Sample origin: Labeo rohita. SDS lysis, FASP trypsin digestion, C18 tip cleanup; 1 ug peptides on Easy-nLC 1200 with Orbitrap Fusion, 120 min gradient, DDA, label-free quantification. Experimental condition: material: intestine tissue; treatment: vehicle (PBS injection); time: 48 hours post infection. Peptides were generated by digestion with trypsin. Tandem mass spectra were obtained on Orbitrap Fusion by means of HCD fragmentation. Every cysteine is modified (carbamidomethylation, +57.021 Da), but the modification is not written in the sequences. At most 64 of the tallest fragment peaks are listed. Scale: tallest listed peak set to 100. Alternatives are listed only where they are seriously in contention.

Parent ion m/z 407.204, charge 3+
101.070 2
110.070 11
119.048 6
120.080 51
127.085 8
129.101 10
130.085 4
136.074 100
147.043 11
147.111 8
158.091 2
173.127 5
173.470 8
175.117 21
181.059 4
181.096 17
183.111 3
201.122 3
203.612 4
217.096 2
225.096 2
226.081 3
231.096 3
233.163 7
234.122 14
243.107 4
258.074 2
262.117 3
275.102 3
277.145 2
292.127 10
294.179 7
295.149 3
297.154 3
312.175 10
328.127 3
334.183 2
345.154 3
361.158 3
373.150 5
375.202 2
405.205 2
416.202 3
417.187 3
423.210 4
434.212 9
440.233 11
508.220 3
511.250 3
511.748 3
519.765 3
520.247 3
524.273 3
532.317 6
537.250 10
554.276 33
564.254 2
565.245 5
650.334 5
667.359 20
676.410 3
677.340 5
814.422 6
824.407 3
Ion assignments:
y(1) +R 175.12
y(2) +H 312.18
y(3) +Q 440.23
y(4) +N 554.28
y(5) +L 667.36
y(5)^2 334.18
y(6) +F 814.42
b(2) +YQ 292.13
y(1)-NH3 158.09
y(2)-NH3 295.15
y(3)-NH3 423.21
y(4)-NH3 537.25
y(5)-NH3 650.33
b(2)-NH3 275.10
NF-CO internal 234.12
QN internal 243.11
NF internal 262.12
NFL internal 375.20
Imm-Q 101.07
Imm-H 110.07
Imm-F 120.08
Imm-Y 136.07
Suggested sequence: YQNFLNQHR
Est. probability: 0.99
Intensity explained: 63%; Bonds covered: 7 of 8; From protein: Ribonuclease-like 3 (H4Q32_023962, A0ABQ8LB04); Residues: 29-37; Precursor neutral mass: 1218.590 Da; Residues the ladder does not order: Y1-Q2